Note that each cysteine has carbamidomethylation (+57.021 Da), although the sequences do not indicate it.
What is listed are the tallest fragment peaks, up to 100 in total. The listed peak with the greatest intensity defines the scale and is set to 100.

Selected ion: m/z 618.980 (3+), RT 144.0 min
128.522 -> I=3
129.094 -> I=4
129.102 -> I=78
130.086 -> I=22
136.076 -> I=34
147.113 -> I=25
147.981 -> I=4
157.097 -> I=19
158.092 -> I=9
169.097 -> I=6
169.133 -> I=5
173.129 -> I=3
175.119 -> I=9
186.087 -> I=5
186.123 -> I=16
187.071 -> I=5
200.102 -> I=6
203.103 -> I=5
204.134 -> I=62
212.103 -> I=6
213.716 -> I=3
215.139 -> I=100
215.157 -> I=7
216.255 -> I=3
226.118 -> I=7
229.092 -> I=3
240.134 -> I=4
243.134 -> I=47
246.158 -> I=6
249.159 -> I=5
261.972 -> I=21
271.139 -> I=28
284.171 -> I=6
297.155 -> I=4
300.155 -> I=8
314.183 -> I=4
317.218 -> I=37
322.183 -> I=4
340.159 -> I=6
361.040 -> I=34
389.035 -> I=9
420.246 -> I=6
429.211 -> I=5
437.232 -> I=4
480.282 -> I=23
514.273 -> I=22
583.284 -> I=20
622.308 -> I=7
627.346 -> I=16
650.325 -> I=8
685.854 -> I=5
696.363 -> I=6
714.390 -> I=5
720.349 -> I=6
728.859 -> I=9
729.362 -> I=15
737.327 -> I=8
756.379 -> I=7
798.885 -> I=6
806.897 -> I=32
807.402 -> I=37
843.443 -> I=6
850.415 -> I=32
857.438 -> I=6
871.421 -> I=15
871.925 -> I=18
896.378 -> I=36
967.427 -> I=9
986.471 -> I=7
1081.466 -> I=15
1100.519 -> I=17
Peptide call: IEGVNNKNETEFYLGK
Probability: 99%
Next best: none close
Modified residues: none
Chemical formula: C82H127N21O28
Theoretical neutral mass: 1853.9159 Da
From protein: Large ribosomal subunit protein eL33 (TRIADDRAFT_35944, B3RTX8)
Position in protein: 32-47
Precursor neutral mass: 1853.918 Da
Identified fragments:
147.113,y1
204.134,y2
317.218,y3
480.282,y4
627.346,y5
314.183,y5^2+
857.438,y7
986.471,y8
1100.519,y9
728.859,y12^2+
806.897,y14^2+
871.421,y15^2+
243.134,b2
300.155,b3
129.102,y1-18
130.086,y1-17
186.123,y2-18
720.349,y12-17^2+
215.139,a2
157.097,internal GV
187.071,internal EG
229.092,internal NN
271.139,internal GVN
136.076,Y immonium
729.362,y12^2+ iso1
807.402,y14^2+ iso1
871.925,y15^2+ iso1

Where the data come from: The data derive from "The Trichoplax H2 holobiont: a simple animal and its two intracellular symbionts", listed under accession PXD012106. organism=Trichoplax sp. H2. Conditions of this sample: material: whole animals. Digestion of the proteins employed trypsin. The fragmentation method was HCD, and the measurements were made on Q Exactive.